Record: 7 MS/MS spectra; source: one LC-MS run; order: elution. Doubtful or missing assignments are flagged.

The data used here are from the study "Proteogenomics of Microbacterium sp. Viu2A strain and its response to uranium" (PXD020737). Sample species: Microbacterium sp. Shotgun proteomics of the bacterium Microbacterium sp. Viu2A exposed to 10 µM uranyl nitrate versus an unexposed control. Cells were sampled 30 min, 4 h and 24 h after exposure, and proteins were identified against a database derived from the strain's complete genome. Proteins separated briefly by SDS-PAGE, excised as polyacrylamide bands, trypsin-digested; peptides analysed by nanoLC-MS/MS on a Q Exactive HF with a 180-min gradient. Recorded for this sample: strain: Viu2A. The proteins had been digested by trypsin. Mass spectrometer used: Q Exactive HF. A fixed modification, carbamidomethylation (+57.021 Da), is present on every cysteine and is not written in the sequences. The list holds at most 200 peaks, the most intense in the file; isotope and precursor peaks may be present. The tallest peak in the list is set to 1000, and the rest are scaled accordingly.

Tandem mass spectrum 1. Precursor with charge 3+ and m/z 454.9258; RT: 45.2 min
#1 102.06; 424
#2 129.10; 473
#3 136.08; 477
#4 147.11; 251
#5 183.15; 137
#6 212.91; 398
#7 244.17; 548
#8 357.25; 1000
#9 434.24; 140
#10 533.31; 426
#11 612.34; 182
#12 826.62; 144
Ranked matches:
- KFTGVEGSTVPIK [45%]
- KFTGVEGSTVPLK [45%]
Mass alone cannot separate the I and L versions.
Ions assigned for the first candidate:
ion	m/z
imm(E)	102.06
y1-H2O	129.10
y1	147.11
y3	357.25
b4	434.24
b5	533.31

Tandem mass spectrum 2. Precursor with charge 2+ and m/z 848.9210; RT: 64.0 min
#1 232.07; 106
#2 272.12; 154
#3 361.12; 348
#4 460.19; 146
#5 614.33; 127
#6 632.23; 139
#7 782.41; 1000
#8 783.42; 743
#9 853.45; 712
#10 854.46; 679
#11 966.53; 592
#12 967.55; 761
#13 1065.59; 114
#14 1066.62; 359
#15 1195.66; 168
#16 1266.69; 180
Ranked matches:
- DGVCAEVIAPAPAAAER [90%]
Modifications: only the fixed ones; Calculated monoisotopic mass: 1695.8250 Da; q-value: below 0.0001
Ions assigned:
ion	m/z
internal-CA	232.07
b3	272.12
internal-CAE	361.12
internal-VCAE	460.19
y6	614.33
b6	632.23
y8	782.41
y8 13C	783.42
y9	853.45
y9 13C	854.46
y10	966.53

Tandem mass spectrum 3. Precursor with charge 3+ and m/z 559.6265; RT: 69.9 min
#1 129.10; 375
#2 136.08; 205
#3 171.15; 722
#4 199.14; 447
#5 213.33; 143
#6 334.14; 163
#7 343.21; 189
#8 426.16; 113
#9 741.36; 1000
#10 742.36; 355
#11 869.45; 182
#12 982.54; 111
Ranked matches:
- VVAFDYLKPGEDAPR [90%]
Modifications: none; Calculated monoisotopic mass: 1675.8570 Da; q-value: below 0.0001
Ions assigned:
ion	m/z
imm(Y)	136.08
a2	171.15
b2	199.14
internal-AFD	334.14
y3	343.21
internal-FDY	426.16
y7	741.36
y7 13C	742.36
y8	869.45
y9	982.54

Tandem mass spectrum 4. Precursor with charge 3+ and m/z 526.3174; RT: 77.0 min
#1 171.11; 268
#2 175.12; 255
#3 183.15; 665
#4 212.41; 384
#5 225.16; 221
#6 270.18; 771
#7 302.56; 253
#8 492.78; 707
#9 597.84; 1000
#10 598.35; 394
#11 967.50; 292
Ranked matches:
- LGVIPIPTNRPMIR [90%]
Modifications: none; Calculated monoisotopic mass: 1575.9283 Da; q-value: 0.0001
Ions assigned:
ion	m/z
b2	171.11
y1	175.12
b3	270.18
y8 2+	492.78
y10 2+	597.84
y10 2+ 13C	598.35

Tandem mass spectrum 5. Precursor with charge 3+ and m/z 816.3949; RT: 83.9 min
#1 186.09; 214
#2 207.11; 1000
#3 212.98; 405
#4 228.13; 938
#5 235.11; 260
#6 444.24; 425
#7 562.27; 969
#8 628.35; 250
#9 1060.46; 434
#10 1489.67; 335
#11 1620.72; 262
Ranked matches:
- INAGGTTVLMATHEAGFVDQMQR [60%]
Ions assigned:
ion	m/z
internal-NA	186.09
b2	228.13
y4	562.27
y13	1489.67
y14	1620.72

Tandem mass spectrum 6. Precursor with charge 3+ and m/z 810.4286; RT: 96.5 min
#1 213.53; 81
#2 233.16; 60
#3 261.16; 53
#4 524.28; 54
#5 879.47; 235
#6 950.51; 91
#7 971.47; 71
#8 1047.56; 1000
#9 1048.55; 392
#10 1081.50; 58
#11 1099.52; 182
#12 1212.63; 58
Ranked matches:
- LPDSVTTAEGAGIGIPAGTAYQALR [90%]
Modifications: none; Calculated monoisotopic mass: 2428.2598 Da; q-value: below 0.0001
Ions assigned:
ion	m/z
y10 2+	524.28
y8	879.47
y9	950.51
b10	971.47
y10	1047.56
y10 13C	1048.55
b12	1099.52

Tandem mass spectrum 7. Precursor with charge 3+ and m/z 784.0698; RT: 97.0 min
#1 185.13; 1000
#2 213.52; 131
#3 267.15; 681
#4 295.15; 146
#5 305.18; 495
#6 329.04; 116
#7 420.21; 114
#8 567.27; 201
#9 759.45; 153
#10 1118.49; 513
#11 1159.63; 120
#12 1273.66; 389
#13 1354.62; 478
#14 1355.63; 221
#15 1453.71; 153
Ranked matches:
- IAVDNGITLVHVSSDYVFDGTK [90%]
Modifications: none; Calculated monoisotopic mass: 2349.1852 Da; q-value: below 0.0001
Ions assigned:
ion	m/z
b2	185.13
y3	305.18
y4	420.21
y5	567.27
y10	1118.49
y12	1354.62
y12 13C	1355.63
y13	1453.71